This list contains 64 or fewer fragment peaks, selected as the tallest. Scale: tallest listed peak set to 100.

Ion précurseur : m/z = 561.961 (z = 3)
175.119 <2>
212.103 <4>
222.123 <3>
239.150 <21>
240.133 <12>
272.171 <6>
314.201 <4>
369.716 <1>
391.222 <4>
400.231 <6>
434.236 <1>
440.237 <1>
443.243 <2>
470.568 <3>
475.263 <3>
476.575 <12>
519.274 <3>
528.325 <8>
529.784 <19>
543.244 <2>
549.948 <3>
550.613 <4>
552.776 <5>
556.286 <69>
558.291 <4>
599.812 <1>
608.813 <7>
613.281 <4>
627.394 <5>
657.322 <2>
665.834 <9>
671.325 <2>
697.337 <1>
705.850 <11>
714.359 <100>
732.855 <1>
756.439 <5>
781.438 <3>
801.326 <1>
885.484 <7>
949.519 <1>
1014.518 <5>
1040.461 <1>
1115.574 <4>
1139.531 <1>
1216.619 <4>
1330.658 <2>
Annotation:
ion	m/z
y12++	714.359
parent-NH3+++	556.286
b2-H2O+	239.150
b2-NH3+	240.133
y12+++	476.575
y12-NH3++	705.850
y11++	665.834
y4+	528.325
y10++	608.813
y7+	885.484
y2+	272.171
y3+	400.231
y5+	627.394
y8+	1014.518
y6+	756.439
y10+	1216.619
y5++	314.201
y9++	558.291
int(PN)	212.103
y9+	1115.574
y13+++	519.274
y11+	1330.658
y7++	443.243
y11-NH3++	657.322
y1+	175.119
int(PNTTE)	543.244
y7-H2O++	434.236
y6-H2O++	369.716
b9-NH3+	1040.461
y10-H2O++	599.812
b10-NH3+	1139.531
Candidate: QKPNTTEEEVKQPR 99%
Modified residues: none | Monoisotopic mass: 1682.8588 Da | Matched intensity: 85% | Bond coverage: 13 of 13 | Protein match: Expressed protein (At2g15270, Q9SHU9) | Residues: 146-159 | Organism: Arabidopsis thaliana | Stretches of unproven order: none

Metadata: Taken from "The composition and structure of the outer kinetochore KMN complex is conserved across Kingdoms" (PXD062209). Organism: Arabidopsis thaliana. Conditions of this sample: material: cell suspension culture; extract: GSrhino affinity purification, on-bead digest. The proteins had been digested by trypsin. The spectra were recorded on Q Exactive.